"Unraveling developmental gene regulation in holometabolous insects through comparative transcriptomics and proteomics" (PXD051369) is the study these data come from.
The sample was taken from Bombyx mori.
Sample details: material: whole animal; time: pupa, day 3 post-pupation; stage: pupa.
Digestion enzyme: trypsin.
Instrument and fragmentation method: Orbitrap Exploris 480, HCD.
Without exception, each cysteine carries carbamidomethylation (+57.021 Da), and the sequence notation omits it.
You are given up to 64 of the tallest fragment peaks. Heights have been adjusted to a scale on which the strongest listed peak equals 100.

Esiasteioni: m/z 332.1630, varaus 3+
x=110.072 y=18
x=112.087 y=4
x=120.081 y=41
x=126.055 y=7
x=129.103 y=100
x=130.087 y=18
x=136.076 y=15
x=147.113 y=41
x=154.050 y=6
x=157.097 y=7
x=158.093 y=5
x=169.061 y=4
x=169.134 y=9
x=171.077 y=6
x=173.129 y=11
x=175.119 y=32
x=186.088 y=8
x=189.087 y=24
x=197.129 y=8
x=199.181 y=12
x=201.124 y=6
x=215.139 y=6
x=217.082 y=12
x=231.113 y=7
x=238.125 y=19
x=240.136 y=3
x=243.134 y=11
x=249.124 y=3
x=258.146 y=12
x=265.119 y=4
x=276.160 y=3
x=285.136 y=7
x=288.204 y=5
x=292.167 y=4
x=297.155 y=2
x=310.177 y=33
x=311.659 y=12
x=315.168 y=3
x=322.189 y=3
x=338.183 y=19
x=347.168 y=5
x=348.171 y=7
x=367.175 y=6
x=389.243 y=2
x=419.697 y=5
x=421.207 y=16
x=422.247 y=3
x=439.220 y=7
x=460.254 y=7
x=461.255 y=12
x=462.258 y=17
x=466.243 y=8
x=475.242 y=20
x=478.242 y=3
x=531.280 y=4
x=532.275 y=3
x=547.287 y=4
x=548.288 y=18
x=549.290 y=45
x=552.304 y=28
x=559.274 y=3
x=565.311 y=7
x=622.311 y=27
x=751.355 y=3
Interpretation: GVSEFHYR
Confidence in the match: 99%
Formula: C45H63N13O13 | Mass error: +0.3 ppm | Matched intensity: 46% | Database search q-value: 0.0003 | Measured neutral mass: 993.467 Da | Order taken from the database: G1-V2
Marked peaks: 129.103 is a2, 120.081 is imm. F, 175.119 is y1, 622.311 is y4, 189.087 is SE-CO internal, 475.242 is y3, 238.125 is y3++, 338.183 is y2, 110.072 is imm. H, 136.076 is imm. Y, 217.082 is SE internal, 311.659 is y4++, 285.136 is FH internal, 157.097 is b2, 367.175 is y5-H2O++, 158.093 is y1-NH3, 419.697 is y6++, 112.087 is imm. R-NH3, 751.355 is y5